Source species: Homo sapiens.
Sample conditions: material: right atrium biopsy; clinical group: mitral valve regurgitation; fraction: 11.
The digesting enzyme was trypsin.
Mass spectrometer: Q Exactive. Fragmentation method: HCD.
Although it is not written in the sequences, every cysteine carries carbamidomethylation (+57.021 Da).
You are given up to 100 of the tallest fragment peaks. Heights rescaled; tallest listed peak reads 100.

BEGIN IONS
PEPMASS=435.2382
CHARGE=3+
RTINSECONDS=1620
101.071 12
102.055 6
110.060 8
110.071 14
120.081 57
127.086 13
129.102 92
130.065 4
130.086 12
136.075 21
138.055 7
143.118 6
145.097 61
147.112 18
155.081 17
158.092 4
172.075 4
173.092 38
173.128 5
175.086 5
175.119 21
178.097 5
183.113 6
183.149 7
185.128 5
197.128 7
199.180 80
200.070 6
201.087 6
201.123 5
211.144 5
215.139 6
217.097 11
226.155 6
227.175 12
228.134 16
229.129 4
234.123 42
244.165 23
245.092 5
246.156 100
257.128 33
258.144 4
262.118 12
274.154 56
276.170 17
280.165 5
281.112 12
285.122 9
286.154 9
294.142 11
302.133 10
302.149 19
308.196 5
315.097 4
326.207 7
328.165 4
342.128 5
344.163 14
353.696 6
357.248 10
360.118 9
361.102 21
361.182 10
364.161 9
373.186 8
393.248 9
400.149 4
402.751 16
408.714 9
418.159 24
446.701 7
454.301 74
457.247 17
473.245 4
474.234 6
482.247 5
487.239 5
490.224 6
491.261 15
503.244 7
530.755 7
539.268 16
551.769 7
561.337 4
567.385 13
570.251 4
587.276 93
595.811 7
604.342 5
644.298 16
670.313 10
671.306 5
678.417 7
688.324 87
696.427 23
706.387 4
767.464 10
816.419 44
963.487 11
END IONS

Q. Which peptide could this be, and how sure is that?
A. {"IINFKTPEDAR": "almost certain, 99%"}

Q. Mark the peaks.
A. immonium E = 102.055; immonium F = 120.081; y(1)-NH3 = 158.092; y(1) = 175.119; a(2) = 199.180; b(2) = 227.175; y(2)-NH3 = 229.129; y(2) = 246.156; y(5)++ = 294.142; int(PED) = 342.128; y(3) = 361.182; y(7)++ = 408.714; y(8)-H2O++ = 473.245; y(8)++ = 482.247; y(4) = 490.224; int(NFKT) = 491.261; y(9)-NH3++ = 530.755; y(9)++ = 539.268; y(5)-NH3 = 570.251; y(5) = 587.276; y(10)++ = 595.811; y(6)-H2O = 670.313; y(6) = 688.324; y(7) = 816.419; y(8) = 963.487

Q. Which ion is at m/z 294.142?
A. The identity of the m/z 294.142 peak is y(5)++: the last 5 residues (PEDAR), charge 2+.

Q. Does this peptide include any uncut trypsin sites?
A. 1 in total, after K5.